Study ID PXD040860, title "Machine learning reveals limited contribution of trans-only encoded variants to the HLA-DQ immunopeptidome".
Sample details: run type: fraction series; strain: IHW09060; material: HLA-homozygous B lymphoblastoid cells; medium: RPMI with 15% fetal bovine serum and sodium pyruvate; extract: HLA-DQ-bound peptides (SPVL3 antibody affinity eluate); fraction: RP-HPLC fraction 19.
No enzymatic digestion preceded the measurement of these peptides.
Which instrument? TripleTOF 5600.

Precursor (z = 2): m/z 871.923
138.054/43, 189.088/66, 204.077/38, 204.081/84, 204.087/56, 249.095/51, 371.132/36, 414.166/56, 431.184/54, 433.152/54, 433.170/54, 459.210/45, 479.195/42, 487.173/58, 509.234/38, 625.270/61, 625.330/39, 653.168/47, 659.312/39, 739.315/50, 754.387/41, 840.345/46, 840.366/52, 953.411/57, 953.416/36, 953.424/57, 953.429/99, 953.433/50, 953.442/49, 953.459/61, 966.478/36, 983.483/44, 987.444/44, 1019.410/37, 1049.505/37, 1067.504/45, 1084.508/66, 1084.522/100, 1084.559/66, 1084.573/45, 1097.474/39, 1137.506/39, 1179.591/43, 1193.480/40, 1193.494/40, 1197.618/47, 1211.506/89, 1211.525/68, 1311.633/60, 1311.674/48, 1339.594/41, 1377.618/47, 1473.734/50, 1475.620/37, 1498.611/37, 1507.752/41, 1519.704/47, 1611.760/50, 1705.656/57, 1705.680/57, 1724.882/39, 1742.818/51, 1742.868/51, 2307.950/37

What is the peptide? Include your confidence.
SENTNLTTQEHENII
Chance of being right: 0.99
Could also be: n/a

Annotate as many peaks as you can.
{"189.088": "a2", "414.166": "b4-H2O", "625.330": "y5", "659.312": "b6", "754.387": "y6", "966.478": "y8-NH3", "983.483": "y8", "1067.504": "y9-NH3", "1084.522": "y9", "1179.591": "y10-H2O", "1197.618": "y10", "1311.674": "y11", "1498.611": "b13", "1611.760": "b14", "1742.818": "precursor"}

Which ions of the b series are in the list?
b6, b13 and b14.